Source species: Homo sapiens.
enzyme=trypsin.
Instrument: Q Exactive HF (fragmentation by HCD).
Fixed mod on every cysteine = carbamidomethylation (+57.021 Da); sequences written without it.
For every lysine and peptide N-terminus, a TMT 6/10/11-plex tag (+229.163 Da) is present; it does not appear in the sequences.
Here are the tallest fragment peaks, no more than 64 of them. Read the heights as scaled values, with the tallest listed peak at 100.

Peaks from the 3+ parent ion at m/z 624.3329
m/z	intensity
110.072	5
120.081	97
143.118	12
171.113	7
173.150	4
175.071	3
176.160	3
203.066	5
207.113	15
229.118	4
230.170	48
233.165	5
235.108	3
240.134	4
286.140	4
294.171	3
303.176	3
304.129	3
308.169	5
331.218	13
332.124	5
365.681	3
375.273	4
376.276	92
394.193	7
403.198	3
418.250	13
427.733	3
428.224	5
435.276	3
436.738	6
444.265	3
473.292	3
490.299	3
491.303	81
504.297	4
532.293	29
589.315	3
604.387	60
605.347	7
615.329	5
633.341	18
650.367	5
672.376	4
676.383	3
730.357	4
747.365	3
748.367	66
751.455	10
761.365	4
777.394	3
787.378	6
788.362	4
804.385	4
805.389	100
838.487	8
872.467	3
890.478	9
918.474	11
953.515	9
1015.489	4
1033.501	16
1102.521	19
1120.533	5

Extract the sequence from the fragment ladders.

For the precursor at m/z 624.3329 in charge state 3+, the neutral mass is 1869.977 Da.

Reading the y ions from the C-terminus, with water plus a proton (19.018) as the start:
y1 376.276: +357.258 = K(+229.16)
y2 491.303: +115.027 = D
y3 604.387: +113.084 = L/I
y4 751.455: +147.068 = F
y5 838.487: +87.032 = S
y6 953.515: +115.028 = D
What is left from the last y ion to MH+: 917.47 = an unresolved gap

b ladder (N-terminus first), start = proton (1.007):
b1 331.218: +330.211 = T with the terminal +229.16
b2 418.250: +87.032 = S
b3 532.293: +114.043 = N
b4 633.341: +101.048 = T
b5 748.367: +115.026 = D
b6 805.389: +57.022 = G
b7 918.474: +113.085 = L/I
b8 1033.501: +115.027 = D
b9 1120.533: +87.032 = S

TSNTDGIDSFLDK is the matched peptide, and its calculated mass is 1869.973 Da. The steps do not tell L from I, so the letters chosen there are not shown by the ladders.

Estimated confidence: very strong
Annotation: {"805.389": "b6+", "120.081": "imm F", "376.276": "y1+", "491.303": "y2+", "748.367": "b5+", "604.387": "y3+", "230.170": "cleaved tag", "532.293": "b3+", "1102.521": "b9-H2O+", "633.341": "b4+", "1033.501": "b8+", "207.113": "internal SF-CO", "331.218": "b1+", "418.250": "b2+", "143.118": "internal GI-CO", "918.474": "b7+", "751.455": "y4+", "890.478": "a7+", "953.515": "y6+", "838.487": "y5+", "605.347": "a4+", "171.113": "internal GI", "787.378": "b6-H2O+", "203.066": "internal DS", "1120.533": "b9+", "615.329": "b4-H2O+", "730.357": "b5-H2O+", "788.362": "b6-NH3+", "1015.489": "b8-H2O+", "504.297": "a3+", "229.118": "internal ID", "286.140": "internal DGI", "777.394": "a6+", "235.108": "internal SF", "175.071": "internal DS-CO", "473.292": "y2-H2O+"}